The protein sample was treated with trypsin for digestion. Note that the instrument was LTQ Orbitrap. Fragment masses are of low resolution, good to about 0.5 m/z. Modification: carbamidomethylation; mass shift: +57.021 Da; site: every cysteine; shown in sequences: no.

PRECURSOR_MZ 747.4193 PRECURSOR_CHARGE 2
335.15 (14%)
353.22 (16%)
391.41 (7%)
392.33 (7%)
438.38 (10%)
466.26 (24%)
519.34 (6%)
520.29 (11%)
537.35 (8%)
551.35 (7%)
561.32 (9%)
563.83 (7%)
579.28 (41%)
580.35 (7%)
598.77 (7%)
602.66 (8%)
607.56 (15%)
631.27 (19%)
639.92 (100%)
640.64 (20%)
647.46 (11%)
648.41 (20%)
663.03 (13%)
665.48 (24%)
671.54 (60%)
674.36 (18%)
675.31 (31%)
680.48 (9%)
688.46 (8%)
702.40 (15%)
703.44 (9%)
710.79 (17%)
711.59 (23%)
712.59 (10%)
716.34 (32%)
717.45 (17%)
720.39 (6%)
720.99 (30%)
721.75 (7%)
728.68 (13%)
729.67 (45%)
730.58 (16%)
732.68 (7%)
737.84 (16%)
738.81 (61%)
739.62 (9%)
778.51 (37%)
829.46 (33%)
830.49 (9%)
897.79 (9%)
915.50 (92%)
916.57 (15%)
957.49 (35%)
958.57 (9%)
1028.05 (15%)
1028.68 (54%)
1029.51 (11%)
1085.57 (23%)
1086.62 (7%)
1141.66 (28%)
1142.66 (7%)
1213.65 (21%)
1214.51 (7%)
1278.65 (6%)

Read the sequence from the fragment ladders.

The precursor appears at m/z 747.4193 with charge 2+; its neutral mass is 1492.824 Da.

y-ion series, C-terminus onward, starting at 19.018 (water plus a proton):
y? 537.35: +518.33 = an unresolved gap
y? 665.48: +128.13 = K/Q
y? 778.51: +113.03 = L/I
y? 915.50: +136.99 = H
y? 1028.68: +113.18 = L/I
y? 1141.66: +112.98 = L/I
y? 1278.65: +136.99 = H
MH+ - last y ion: 215.18 = a gap that fits K/Q + S, or N + T (order open)

b series read N-terminus first; origin at a proton (1.007):
b? 353.22: +352.21 = an unresolved gap
b? 466.26: +113.04 = L/I
b? 579.28: +113.02 = L/I
b? 716.34: +137.06 = H
b? 829.46: +113.12 = L/I
b? 957.49: +128.03 = K/Q
b? 1085.57: +128.08 = K/Q
b? 1213.65: +128.08 = K/Q
Subtract the last b ion from the whole peptide (MH+, less water): 262.17 = a gap that fits D + F, or D + M(+15.99), or M + M, or V + Y (order open)

Combined: [215.18]HLLHL(K/Q)(K/Q)(K/Q)[262.17]. These steps give only the mass of each gap. L = Leu or Ile.

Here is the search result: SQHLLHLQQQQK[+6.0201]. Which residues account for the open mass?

SQ weighs 215.091, for the gap of 215.18.
QK[+6.0201] weighs 262.174, for the gap of 262.17.
Its calculated mass is 1492.821 Da, and the precursor gives 1492.824.

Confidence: 99%
Identified fragments:
m/z 537.35: y(4)
m/z 665.48: y(5)
m/z 778.51: y(6)
m/z 915.50: y(7)
m/z 1028.68: y(8)
m/z 1141.66: y(9)
m/z 1278.65: y(10)
m/z 639.92: y(10) 2+
m/z 353.22: b(3)
m/z 466.26: b(4)
m/z 579.28: b(5)
m/z 716.34: b(6)
m/z 829.46: b(7)
m/z 957.49: b(8)
m/z 1085.57: b(9)
m/z 1213.65: b(10)
m/z 607.56: b(10) 2+
m/z 671.54: b(11) 2+
m/z 519.34: y(4)-H2O
m/z 520.29: y(4)-NH3
m/z 648.41: y(5)-NH3
m/z 335.15: b(3)-H2O
m/z 561.32: b(5)-H2O
m/z 551.35: a(5)
m/z 688.46: a(6)
m/z 738.81: prec-H2O 2+
m/z 580.35: b(5) isotope
m/z 717.45: b(6) isotope
m/z 830.49: b(7) isotope
m/z 916.57: y(7) isotope
m/z 958.57: b(8) isotope
m/z 1029.51: y(8) isotope
m/z 1086.62: b(9) isotope
m/z 1142.66: y(9) isotope
m/z 1214.51: b(10) isotope